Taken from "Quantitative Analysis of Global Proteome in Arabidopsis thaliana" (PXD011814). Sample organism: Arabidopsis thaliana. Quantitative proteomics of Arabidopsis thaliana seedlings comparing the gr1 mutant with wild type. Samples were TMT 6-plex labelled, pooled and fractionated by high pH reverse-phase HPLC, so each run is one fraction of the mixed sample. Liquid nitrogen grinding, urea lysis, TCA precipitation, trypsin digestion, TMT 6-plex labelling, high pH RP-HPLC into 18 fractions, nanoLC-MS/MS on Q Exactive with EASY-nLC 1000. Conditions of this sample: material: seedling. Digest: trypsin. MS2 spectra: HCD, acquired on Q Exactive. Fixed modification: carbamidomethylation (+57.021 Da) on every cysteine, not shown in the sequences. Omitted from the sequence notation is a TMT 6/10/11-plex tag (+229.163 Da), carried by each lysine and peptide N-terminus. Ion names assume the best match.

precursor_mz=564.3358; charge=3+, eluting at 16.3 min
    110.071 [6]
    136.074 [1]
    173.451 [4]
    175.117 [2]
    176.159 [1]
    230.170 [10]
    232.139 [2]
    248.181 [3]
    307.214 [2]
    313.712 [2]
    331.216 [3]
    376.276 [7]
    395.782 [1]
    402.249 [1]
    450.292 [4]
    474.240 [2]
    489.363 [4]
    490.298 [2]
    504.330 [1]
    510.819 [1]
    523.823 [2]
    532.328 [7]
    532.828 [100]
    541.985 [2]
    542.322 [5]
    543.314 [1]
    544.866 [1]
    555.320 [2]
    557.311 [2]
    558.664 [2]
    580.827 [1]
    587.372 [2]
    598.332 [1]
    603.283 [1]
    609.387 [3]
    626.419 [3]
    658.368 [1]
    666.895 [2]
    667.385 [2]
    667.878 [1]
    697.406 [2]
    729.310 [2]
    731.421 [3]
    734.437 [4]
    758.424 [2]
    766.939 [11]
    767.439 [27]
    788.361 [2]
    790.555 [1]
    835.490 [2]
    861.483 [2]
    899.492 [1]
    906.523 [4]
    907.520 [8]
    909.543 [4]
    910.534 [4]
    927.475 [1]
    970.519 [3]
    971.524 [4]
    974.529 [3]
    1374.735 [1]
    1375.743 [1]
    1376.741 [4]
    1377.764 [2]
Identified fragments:
376.28  y1 +K
790.56  y3 +GK
395.78  y3(2+)
544.87  y6(2+) +ANL
609.39  y7(2+) +E
666.90  y8(2+) +D
474.24  b2 +ED
603.28  b3 +E
788.36  b5 +AN
658.37  b8(2+) +LGK
331.22  a1
558.66  parent-17(3+)
230.17  tag ion
ID: EDEANLGKK (prob. 90%)
Chemical formula: C65[13C]12H130N15[15N]3O23 | Explained intensity: 12% | Bonds covered: 6 of 8 | Protein: DEAD-box ATP-dependent RNA helicase 39 (RH39, Q56X76) | Position in protein: 176-184